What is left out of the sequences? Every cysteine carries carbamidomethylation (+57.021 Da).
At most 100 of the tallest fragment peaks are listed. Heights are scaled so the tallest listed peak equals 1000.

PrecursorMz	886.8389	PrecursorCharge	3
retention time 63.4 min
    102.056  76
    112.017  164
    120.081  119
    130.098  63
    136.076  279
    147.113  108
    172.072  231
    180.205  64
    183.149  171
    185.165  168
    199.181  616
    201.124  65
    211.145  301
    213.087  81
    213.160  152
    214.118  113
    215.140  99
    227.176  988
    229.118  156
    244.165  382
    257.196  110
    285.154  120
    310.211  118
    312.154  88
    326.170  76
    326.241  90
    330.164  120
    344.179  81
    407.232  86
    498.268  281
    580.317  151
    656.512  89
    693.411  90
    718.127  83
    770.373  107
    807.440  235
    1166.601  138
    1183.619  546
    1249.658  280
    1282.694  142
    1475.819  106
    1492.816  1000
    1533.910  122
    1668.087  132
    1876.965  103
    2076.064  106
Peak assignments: y1 +K 147.113, y2 +P 244.165, y6 580.317, y7 +I 693.411, y8 +N 807.440, y11 +YNV 1183.619, y12 +V 1282.694, y14 +PI 1492.816, b2 +LL 227.176, b3 +V 326.241, y11-NH3 1166.601, y14-NH3 1475.819, a2 199.181, GN internal 172.072, LP-CO internal 183.149, LV-CO internal 185.165, VE-CO internal 201.124, LP internal 211.145, LV internal 213.160, NV internal 214.118, TI internal 215.140, VE internal 229.118, IGN internal 285.154, PIV internal 310.211, VET-H2O internal 312.154, ETI-H2O internal 326.170, VET internal 330.164, ETI internal 344.179, imm E 102.056, imm Y 136.076
Candidate peptides: {"LLVETIGNVNLPIVYNVNIGHAAPK": "fairly confident, 90%"}
Chemical formula: C122H200N32O34
Calculated monoisotopic mass: 2657.4905 Da
Mass error: +1.7 ppm
Matched intensity: 78%
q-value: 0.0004
Observed mass: 2657.495 Da
Stretches of unproven order: E4-L11, P12-I13, Y15-V17, G20-A23

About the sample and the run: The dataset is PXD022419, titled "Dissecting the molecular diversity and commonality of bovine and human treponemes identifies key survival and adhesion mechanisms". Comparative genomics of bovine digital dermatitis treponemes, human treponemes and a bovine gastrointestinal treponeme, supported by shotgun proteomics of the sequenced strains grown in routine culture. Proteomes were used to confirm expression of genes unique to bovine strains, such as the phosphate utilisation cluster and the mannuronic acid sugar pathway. Sample details: organism: Treponema pedis; material: cell pellet. Cleavage enzyme: trypsin. Which instrument? Q Exactive.